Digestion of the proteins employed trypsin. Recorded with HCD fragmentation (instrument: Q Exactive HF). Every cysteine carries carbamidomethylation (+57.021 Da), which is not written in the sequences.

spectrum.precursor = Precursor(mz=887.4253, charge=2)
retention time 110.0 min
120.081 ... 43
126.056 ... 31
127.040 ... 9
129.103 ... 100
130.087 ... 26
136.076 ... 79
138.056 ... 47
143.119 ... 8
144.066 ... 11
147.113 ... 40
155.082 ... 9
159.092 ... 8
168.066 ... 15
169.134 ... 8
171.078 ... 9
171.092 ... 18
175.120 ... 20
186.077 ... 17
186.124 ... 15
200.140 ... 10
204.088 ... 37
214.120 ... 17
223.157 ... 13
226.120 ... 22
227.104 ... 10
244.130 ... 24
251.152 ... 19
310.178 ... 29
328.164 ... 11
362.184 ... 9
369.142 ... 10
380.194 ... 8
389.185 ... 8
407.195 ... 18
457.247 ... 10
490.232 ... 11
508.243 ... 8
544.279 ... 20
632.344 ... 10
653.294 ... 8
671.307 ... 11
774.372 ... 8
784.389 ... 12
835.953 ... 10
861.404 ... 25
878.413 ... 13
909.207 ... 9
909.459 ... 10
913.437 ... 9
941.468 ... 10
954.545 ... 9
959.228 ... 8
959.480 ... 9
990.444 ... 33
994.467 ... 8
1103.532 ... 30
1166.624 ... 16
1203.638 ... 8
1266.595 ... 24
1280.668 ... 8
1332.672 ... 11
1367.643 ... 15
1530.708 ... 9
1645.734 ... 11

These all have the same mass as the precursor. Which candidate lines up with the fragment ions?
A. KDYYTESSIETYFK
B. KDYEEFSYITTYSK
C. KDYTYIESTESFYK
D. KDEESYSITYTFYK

Choose C, KDYTYIESTESFYK. Looking at matched b and y ions, we get 9 for A, 6 for B, 18 for C and 6 for D.

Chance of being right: 99%
Peak assignments: 120.081 (immonium F) | 129.103 (y1-H2O) | 130.087 (y1-NH3) | 136.076 (immonium Y) | 147.113 (y1) | 226.120 (b2-H2O) | 227.104 (b2-NH3) | 244.130 (b2) | 310.178 (y2) | 389.185 (b3-H2O) | 407.195 (b3) | 457.247 (y3) | 490.232 (b4-H2O) | 508.243 (b4) | 544.279 (y4) | 653.294 (b5-H2O) | 671.307 (b5) | 774.372 (y6) | 784.389 (b6) | 861.404 (y7) | 878.413 (prec-H2O++) | 913.437 (b7) | 990.444 (y8) | 1103.532 (y9) | 1266.595 (y10) | 1367.643 (y11) | 1530.708 (y12) | 1645.734 (y13)